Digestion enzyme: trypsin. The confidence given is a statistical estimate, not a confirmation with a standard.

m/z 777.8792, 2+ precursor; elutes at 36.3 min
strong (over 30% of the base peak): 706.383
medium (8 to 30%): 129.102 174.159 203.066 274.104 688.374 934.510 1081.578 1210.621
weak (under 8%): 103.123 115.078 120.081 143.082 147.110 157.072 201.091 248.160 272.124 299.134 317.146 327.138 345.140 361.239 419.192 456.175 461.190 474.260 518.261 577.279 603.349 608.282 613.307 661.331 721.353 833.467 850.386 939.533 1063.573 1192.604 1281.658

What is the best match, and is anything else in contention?
SDAAEFTETELITK
Assignment confidence: 0.99

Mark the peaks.
120.081: immonium F, 129.102: y1-H2O, 147.110: y1, 203.066: b2, 248.160: y2, 272.124: int(AAE), 274.104: b3, 317.146: a4, 345.140: b4, 419.192: int(AAEF), 456.175: b5-H2O, 461.190: int(TETE), 833.467: y7, 934.510: y8, 1063.573: y9-H2O, 1081.578: y9, 1192.604: y10-H2O, 1210.621: y10, 1281.658: y11